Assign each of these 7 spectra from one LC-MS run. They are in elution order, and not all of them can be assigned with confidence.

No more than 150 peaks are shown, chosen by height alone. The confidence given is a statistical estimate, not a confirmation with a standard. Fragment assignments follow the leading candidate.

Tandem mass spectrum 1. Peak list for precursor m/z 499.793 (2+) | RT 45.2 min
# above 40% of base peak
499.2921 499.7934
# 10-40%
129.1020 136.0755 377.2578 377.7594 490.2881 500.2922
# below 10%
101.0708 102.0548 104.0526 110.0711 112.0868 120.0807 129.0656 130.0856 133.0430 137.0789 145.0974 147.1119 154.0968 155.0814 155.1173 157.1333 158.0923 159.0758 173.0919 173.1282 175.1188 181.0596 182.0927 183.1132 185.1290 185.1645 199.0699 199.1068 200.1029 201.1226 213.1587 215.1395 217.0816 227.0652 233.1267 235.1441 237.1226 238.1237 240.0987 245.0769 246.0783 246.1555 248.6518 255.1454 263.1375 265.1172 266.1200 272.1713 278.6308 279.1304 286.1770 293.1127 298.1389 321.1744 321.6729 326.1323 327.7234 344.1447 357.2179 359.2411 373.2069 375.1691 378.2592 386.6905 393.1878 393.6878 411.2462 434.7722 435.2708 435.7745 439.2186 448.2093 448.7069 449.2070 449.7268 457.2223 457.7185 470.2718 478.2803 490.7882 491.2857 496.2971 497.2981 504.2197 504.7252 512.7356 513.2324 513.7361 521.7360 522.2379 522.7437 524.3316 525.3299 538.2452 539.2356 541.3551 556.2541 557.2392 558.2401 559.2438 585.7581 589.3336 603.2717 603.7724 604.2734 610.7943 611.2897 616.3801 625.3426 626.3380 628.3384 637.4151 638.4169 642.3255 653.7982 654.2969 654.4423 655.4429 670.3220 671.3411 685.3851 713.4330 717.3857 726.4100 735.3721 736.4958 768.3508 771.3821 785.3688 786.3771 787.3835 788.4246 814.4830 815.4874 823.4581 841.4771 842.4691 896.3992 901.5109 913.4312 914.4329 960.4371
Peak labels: 175.1188 (y1), 272.1713 (y2), 541.3551 (y4), 654.4423 (y5), 327.7234 (y5²⁺), 377.2578 (y6²⁺), 434.7722 (y7²⁺), 245.0769 (b2), 344.1447 (b3), 457.2223 (b4), 726.4100 (b6), 823.4581 (b7), 158.0923 (y1-NH3), 255.1454 (y2-NH3), 411.2462 (y3-NH3), 524.3316 (y4-NH3), 637.4151 (y5-NH3), 227.0652 (b2-H2O), 326.1323 (b3-H2O), 439.2186 (b4-H2O), 102.0548 (a1), 217.0816 (a2), 490.2881 (prec-H2O²⁺), 499.2921 (prec²⁺), 112.0868 (imm(R-NH3)), 246.0783 (b2 13C), 377.7594 (y6²⁺ 13C), 378.2592 (y6²⁺ 13C2), 435.2708 (y7²⁺ 13C), 435.7745 (y7²⁺ 13C2), 490.7882 (prec-H2O²⁺ 13C), 491.2857 (prec-H2O²⁺ 13C2), 499.7934 (prec²⁺ 13C), 500.2922 (prec²⁺ 13C2), 525.3299 (y4-NH3 13C), 638.4169 (y5-NH3 13C), 655.4429 (y5 13C)
Proposed sequence: EDVLLRPR at M+1
How sure: confident
Calculated mass: 996.5716 Da
Intensity explained: 56%
Precursor neutral mass: 997.571 Da (M+1 peak)

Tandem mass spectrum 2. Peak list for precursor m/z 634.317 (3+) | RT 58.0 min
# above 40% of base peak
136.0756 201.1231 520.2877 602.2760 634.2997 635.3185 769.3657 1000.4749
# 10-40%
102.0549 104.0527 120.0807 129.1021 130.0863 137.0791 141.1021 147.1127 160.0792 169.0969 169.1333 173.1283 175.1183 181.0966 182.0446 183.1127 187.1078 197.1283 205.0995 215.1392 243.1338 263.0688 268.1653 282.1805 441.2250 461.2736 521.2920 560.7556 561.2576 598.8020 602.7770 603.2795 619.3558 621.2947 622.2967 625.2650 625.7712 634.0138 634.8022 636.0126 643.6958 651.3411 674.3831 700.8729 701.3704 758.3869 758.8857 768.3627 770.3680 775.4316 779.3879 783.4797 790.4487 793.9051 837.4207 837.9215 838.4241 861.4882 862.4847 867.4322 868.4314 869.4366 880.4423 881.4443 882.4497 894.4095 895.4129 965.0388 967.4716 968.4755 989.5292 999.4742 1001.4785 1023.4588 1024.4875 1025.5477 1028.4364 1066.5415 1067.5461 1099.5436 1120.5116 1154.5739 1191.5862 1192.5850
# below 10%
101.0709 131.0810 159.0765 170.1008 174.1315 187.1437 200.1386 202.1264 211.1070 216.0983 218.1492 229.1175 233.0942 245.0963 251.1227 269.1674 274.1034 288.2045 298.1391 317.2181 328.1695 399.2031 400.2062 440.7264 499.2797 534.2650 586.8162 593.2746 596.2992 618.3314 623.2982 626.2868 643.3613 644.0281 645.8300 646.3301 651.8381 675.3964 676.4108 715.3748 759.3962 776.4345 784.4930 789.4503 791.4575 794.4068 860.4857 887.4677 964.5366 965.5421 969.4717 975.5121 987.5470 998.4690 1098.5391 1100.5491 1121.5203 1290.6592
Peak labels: 147.1127 (y1), 461.2736 (y4), 975.5121 (y9), 1191.5862 (y11), 596.2992 (y11²⁺), 1290.6592 (y12), 645.8300 (y12²⁺), 233.0942 (b2), 129.1021 (y1-H2O), 130.0863 (y1-NH3), 187.1078 (y2-NH3), 205.0995 (a2), 102.0549 (imm(E)), 104.0527 (imm(M)), 136.0756 (imm(Y)), 137.0791 (imm(Y) 13C), 646.3301 (y12²⁺ 13C), 1192.5850 (y11 13C)
Proposed sequence: MTYTIVSESEANLKEGK at M+1
How sure: leaning
Precursor neutral mass: 1899.929 Da (M+1 peak)

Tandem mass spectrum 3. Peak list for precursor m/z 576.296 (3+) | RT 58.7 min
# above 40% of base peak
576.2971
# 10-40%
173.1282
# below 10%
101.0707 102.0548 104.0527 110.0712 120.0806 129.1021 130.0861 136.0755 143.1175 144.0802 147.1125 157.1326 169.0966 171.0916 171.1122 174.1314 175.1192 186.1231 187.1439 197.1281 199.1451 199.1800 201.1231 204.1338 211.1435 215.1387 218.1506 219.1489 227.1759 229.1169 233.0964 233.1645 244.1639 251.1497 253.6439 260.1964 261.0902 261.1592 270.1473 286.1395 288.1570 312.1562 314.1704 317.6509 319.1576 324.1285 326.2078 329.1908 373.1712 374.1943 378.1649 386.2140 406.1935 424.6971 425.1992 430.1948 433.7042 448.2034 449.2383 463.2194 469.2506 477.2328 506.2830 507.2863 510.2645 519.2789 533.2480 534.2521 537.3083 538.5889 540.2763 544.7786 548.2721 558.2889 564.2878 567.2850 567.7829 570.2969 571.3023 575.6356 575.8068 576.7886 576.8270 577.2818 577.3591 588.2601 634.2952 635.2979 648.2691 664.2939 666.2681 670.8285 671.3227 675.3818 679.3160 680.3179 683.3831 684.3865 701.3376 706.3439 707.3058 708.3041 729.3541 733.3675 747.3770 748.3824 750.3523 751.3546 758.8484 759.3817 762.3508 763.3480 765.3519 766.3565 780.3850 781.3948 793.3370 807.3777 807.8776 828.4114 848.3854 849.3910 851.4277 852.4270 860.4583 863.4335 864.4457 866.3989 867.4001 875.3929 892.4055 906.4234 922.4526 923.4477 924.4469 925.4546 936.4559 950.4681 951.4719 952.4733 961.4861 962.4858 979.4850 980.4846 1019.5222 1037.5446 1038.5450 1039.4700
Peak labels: 175.1192 (y1), 329.1908 (y3), 386.2140 (y4), 533.2480 (y5), 634.2952 (y6), 317.6509 (y6²⁺), 747.3770 (y7), 374.1943 (y7²⁺), 860.4583 (y8), 324.1285 (b3), 765.3519 (b8), 866.3989 (b9), 433.7042 (b9²⁺), 979.4850 (b10), 670.8285 (b13²⁺), 469.2506 (y5-CH4SO), 570.2969 (y6-CH4SO), 683.3831 (y7-CH4SO), 648.2691 (b7-H2O), 848.3854 (b9-H2O), 424.6971 (b9-H2O²⁺), 961.4861 (b10-H2O), 863.4335 (prec²⁺), 288.1570 (internal STV), 104.0527 (imm(M)), 110.0712 (imm(H)), 425.1992 (b9-H2O²⁺ 13C), 534.2521 (y5 13C), 571.3023 (y6-CH4SO 13C), 635.2979 (y6 13C), 684.3865 (y7-CH4SO 13C), 748.3824 (y7 13C), 766.3565 (b8 13C), 849.3910 (b9-H2O 13C), 867.4001 (b9 13C), 962.4858 (b10-H2O 13C), 980.4846 (b10 13C)
Proposed sequence: DAHPGSTVTILTM[Oxidation]GPGR at M+1
How sure: confident
Calculated mass: 1724.8516 Da
Intensity explained: 19%
Precursor neutral mass: 1725.866 Da (M+1 peak)

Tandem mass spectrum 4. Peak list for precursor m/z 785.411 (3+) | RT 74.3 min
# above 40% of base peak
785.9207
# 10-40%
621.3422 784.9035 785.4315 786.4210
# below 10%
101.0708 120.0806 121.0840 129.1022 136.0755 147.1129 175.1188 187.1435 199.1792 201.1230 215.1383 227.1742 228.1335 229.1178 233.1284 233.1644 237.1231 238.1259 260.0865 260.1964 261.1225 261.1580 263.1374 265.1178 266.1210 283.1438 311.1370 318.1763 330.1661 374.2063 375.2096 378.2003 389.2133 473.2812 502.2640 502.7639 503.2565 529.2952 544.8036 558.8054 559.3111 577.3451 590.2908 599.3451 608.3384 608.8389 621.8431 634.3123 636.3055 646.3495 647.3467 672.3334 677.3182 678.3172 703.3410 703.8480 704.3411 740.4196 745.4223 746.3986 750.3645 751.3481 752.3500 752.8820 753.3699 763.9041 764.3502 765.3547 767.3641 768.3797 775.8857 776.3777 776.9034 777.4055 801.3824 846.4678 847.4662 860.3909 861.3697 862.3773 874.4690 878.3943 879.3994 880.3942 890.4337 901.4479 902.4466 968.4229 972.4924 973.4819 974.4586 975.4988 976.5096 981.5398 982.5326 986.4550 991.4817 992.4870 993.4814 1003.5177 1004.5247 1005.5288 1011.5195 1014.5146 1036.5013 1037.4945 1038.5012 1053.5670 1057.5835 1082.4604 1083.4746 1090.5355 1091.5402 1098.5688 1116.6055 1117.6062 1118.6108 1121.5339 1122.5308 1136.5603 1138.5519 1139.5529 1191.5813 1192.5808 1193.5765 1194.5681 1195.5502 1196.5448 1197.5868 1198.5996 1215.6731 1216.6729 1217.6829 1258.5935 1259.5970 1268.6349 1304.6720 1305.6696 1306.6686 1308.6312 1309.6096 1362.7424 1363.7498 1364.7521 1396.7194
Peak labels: 147.1129 (y1), 261.1580 (y2), 318.1763 (y3), 389.2133 (y4), 503.2565 (y5), 590.2908 (y6), 677.3182 (y7), 764.3502 (y8), 878.3943 (y9), 991.4817 (y10), 1138.5519 (y11), 775.8857 (y15²⁺), 227.1742 (b2), 577.3451 (b5), 874.4690 (b8), 1003.5177 (b9), 502.2640 (b9²⁺), 1116.6055 (b10), 558.8054 (b10²⁺), 1215.6731 (b11), 608.3384 (b11²⁺), 1362.7424 (b12), 129.1022 (y1-H2O), 860.3909 (y9-H2O), 861.3697 (y9-NH3), 974.4586 (y10-NH3), 1121.5339 (y11-NH3), 199.1792 (a2), 228.1335 (internal IN), 120.0806 (imm(F)), 121.0840 (imm(F) 13C), 502.7639 (b9²⁺ 13C), 559.3111 (b10²⁺ 13C), 608.8389 (b11²⁺ 13C), 678.3172 (y7 13C), 765.3547 (y8 13C), 862.3773 (y9-NH3 13C), 879.3994 (y9 13C), 992.4870 (y10 13C), 993.4814 (y10 13C2), 1004.5247 (b9 13C), 1005.5288 (b9 13C2), 1117.6062 (b10 13C), 1118.6108 (b10 13C2), 1122.5308 (y11-NH3 13C), 1139.5529 (y11 13C), 1216.6729 (b11 13C), 1217.6829 (b11 13C2), 1363.7498 (b12 13C), 1364.7521 (b12 13C2)
Proposed sequence: LLVNHPEAEIVFINSSSNAGNK at M+1
How sure: confident
Calculated mass: 2352.2074 Da
Intensity explained: 28%
Taxon: Bacteroides intestinalis
Precursor neutral mass: 2353.211 Da (M+1 peak)

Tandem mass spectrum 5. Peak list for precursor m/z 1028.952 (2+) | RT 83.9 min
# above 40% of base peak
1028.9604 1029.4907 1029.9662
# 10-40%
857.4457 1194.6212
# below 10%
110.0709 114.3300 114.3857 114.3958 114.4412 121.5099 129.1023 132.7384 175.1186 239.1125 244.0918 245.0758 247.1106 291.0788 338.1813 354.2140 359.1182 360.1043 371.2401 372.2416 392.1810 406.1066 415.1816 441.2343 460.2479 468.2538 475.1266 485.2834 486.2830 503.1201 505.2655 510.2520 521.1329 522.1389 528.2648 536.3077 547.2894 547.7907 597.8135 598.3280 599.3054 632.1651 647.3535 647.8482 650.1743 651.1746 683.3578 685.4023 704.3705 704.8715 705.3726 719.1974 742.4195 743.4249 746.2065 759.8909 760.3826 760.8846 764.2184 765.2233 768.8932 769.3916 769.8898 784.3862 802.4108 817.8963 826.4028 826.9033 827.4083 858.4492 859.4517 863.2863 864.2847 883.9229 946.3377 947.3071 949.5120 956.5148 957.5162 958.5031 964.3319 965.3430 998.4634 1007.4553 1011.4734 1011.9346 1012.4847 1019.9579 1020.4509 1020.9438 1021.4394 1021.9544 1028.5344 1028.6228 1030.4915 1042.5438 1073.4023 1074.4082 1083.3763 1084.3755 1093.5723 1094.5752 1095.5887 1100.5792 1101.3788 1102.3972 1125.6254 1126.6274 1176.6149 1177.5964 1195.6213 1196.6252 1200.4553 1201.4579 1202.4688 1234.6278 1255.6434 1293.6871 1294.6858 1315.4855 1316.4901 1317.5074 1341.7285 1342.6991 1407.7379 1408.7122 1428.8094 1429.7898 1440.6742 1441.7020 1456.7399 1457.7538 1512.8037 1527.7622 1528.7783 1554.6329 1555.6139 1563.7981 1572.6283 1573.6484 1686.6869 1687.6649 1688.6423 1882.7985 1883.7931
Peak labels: 175.1186 (y1), 371.2401 (y3), 485.2834 (y4), 685.4023 (y6), 742.4195 (y7), 857.4457 (y8), 956.5148 (y9), 1093.5723 (y10), 547.2894 (y10²⁺), 1194.6212 (y11), 597.8135 (y11²⁺), 1293.6871 (y12), 647.3535 (y12²⁺), 1407.7379 (y13), 704.3705 (y13²⁺), 768.8932 (y14²⁺), 826.4028 (y15²⁺), 883.9229 (y16²⁺), 291.0788 (b2), 406.1066 (b3), 521.1329 (b4), 650.1743 (b5), 764.2184 (b6), 863.2863 (b7), 964.3319 (b8), 1200.4553 (b10), 1315.4855 (b11), 1572.6283 (b14), 1882.7985 (b17), 354.2140 (y3-NH3), 468.2538 (y4-NH3), 1176.6149 (y11-H2O), 1177.5964 (y11-NH3), 759.8909 (y14-H2O²⁺), 760.3826 (y14-NH3²⁺), 817.8963 (y15-NH3²⁺), 503.1201 (b4-H2O), 632.1651 (b5-H2O), 746.2065 (b6-H2O), 947.3071 (b8-NH3), 1083.3763 (b9-H2O), 1555.6139 (b14-NH3), 1019.9579 (prec-H2O²⁺), 1020.4509 (prec-NH3²⁺), 1028.9604 (prec²⁺), 239.1125 (internal TH), 244.0918 (internal EN), 245.0758 (internal DE), 338.1813 (internal VTH), 359.1182 (internal DEN), 360.1043 (internal DDE), 110.0709 (imm(H)), 372.2416 (y3 13C), 486.2830 (y4 13C), 522.1389 (b4 13C), 547.7907 (y10²⁺ 13C), 651.1746 (b5 13C), 704.8715 (y13²⁺ 13C), 705.3726 (y13²⁺ 13C2), 743.4249 (y7 13C), 760.8846 (y14-NH3²⁺ 13C), 765.2233 (b6 13C), 769.3916 (y14²⁺ 13C), 769.8898 (y14²⁺ 13C2), 826.9033 (y15²⁺ 13C), 827.4083 (y15²⁺ 13C2), 858.4492 (y8 13C), 859.4517 (y8 13C2), 864.2847 (b7 13C), 957.5162 (y9 13C), 965.3430 (b8 13C), 1020.9438 (prec-NH3²⁺ 13C), 1021.4394 (prec-NH3²⁺ 13C2), 1084.3755 (b9-H2O 13C), 1094.5752 (y10 13C), 1195.6213 (y11 13C), 1196.6252 (y11 13C2), 1201.4579 (b10 13C), 1202.4688 (b10 13C2), 1294.6858 (y12 13C), 1316.4901 (b11 13C), 1883.7931 (b17 13C)
Proposed sequence: C[Pyro-carbamidomethyl]FDDENVTHVDGSINPVR
How sure: leaning
Precursor neutral mass: 2055.889 Da

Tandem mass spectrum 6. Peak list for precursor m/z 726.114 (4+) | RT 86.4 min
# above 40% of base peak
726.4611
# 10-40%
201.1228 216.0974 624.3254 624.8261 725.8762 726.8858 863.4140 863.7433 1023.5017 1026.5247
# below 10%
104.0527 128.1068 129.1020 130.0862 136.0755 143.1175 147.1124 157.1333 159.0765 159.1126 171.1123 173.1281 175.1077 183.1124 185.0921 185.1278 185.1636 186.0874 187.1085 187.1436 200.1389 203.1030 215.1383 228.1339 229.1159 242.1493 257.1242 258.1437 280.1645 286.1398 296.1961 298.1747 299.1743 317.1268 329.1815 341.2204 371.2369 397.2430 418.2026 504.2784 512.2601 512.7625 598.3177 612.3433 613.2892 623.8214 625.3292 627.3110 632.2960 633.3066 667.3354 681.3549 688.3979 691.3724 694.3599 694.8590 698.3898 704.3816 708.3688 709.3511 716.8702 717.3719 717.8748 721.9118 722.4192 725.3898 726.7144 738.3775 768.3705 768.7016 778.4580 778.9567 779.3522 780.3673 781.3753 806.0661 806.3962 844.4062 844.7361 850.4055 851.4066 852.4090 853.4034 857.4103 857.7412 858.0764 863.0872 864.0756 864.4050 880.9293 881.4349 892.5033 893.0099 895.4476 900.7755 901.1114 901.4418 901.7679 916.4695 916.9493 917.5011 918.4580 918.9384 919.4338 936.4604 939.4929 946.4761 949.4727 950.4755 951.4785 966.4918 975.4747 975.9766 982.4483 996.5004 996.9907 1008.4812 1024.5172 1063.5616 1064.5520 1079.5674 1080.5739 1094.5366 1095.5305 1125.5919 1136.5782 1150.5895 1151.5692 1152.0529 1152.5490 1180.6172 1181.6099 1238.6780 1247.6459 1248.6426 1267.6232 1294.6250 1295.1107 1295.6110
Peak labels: 147.1124 (y1), 1023.5017 (y8), 512.2601 (y8²⁺), 880.9293 (y15²⁺), 1094.5366 (y19²⁺), 1152.0529 (y20²⁺), 768.3705 (y20³⁺), 806.0661 (y21³⁺), 844.4062 (y22³⁺), 1294.6250 (y23²⁺), 863.4140 (y23³⁺), 201.1228 (b2), 371.2369 (b4), 129.1020 (y1-H2O), 130.0862 (y1-NH3), 258.1437 (y2-H2O), 183.1124 (b2-H2O), 296.1961 (b3-H2O), 173.1281 (a2), 286.1398 (internal IGD), 299.1743 (internal NIA), 104.0527 (imm(M)), 136.0755 (imm(Y)), 512.7625 (y8²⁺ 13C), 768.7016 (y20³⁺ 13C), 806.3962 (y21³⁺ 13C), 844.7361 (y22³⁺ 13C), 863.7433 (y23³⁺ 13C), 864.0756 (y23³⁺ 13C2), 864.4050 (y23³⁺ 13C3), 881.4349 (y15²⁺ 13C), 1152.5490 (y20²⁺ 13C)
Proposed sequence: VTIGDIDENIAHVEVN[Deamidated]GTPYKVEMEK
How sure: tentative
Not ruled out: VTIGDIDENIAHVEVNGTPYKVEMEK at M+1, doubtful
A deamidated peptide is hard to tell from a heavier isotope of the unmodified one.
Precursor neutral mass: 2900.427 Da

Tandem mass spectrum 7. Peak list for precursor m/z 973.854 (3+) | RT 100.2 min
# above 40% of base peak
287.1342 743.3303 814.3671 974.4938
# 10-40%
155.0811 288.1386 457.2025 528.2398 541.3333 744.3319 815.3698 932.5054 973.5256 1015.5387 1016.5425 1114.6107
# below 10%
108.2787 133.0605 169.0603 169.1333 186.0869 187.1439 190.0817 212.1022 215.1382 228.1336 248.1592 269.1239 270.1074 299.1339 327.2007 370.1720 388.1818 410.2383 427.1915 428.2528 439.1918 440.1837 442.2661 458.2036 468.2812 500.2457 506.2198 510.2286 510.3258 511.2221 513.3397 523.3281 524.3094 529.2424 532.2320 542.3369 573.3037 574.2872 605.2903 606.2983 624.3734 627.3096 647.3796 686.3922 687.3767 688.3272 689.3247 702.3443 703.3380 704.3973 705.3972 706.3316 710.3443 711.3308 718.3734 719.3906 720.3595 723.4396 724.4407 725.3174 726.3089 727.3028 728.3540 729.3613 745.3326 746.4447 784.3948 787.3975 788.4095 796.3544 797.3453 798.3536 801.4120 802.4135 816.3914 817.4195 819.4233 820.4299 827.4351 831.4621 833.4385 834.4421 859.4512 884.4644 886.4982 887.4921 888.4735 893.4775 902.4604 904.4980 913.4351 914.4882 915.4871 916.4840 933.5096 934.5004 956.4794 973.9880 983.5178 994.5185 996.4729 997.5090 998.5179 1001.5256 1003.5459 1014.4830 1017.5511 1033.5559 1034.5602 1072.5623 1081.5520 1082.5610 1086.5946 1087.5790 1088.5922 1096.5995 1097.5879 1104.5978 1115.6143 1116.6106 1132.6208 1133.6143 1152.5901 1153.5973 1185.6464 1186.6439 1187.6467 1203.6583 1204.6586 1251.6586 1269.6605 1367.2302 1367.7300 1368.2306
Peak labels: 248.1592 (y2), 647.3796 (y7), 746.4447 (y8), 893.4775 (y9), 994.5185 (y10), 1081.5520 (y11), 1152.5901 (y12), 1251.6586 (y13), 904.4980 (y18²⁺), 1033.5559 (y20²⁺), 1133.6143 (y22²⁺), 1367.2302 (y27²⁺), 186.0869 (b2), 1017.5511 (y11-CH4SO), 1088.5922 (y12-CH4SO), 169.0603 (b2-NH3), 1082.5610 (y11 13C), 1153.5973 (y12 13C), 1367.7300 (y27²⁺ 13C), 1368.2306 (y27²⁺ 13C2)
Proposed sequence: GQPVSALLSEEKLSEVVASTM[Oxidation]VGGATLTK at M+1
How sure: fairly confident
Calculated mass: 2917.5318 Da
Intensity explained: 6%
Taxon: Bacteroides intestinalis
Precursor neutral mass: 2918.540 Da (M+1 peak)

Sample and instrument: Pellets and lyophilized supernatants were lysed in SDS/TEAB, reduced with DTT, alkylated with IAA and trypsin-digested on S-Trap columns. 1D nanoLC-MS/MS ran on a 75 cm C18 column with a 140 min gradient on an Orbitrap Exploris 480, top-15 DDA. The proteins underwent trypsin digestion. Spectra from Orbitrap Exploris 480, fragmentation method HCD.